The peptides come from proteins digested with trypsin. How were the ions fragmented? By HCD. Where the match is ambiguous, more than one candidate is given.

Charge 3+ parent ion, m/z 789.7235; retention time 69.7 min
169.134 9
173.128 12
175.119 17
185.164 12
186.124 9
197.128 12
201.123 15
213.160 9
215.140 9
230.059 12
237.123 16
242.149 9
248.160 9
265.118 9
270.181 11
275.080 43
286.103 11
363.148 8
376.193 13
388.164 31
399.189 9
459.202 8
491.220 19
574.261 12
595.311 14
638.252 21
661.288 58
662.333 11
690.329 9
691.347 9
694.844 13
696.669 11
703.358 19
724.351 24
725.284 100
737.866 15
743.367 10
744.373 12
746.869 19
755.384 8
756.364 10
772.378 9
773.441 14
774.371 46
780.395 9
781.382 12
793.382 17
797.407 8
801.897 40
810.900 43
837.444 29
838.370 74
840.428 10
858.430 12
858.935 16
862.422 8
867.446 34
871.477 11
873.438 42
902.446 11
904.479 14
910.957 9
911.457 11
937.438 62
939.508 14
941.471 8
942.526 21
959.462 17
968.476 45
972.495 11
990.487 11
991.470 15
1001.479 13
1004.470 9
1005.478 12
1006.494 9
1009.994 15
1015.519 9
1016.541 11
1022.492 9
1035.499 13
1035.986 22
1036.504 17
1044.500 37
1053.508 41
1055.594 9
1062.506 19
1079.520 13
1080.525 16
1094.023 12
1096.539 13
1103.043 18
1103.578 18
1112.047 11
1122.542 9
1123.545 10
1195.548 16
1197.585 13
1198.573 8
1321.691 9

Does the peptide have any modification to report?
Yes, namely carbamidomethylation on C1, carbamidomethylation on C10 and oxidation on M18.

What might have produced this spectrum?
1. C(+57.02)NLAGKPVVC(+57.02)ATQMLESM(+15.99)ITK (confident, 99%)

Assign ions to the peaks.
* 248.160 = y2
* 595.311 = y5
* 724.351 = y6
* 837.444 = y7
* 968.476 = y8
* 1096.539 = y9
* 1197.585 = y10
* 862.422 = y15^2
* 275.080 = b2
* 388.164 = b3
* 459.202 = b4
* 840.428 = b8
* 939.508 = b9
* 773.441 = y7-64
* 904.479 = y8-64
* 1079.520 = y9-17
* 1080.525 = y9-17 isotope
Apparently also in the isolation window: QIHEEEIRELQSQISDTSVVLSM(+15.99)DNSR/4 at m/z 790.64, with y1 175.119, b2 242.149, y3 376.193, y4 491.220, y5 638.252, y6 725.284, y7 838.370, y8 937.438, y9 1036.504, y10 1123.545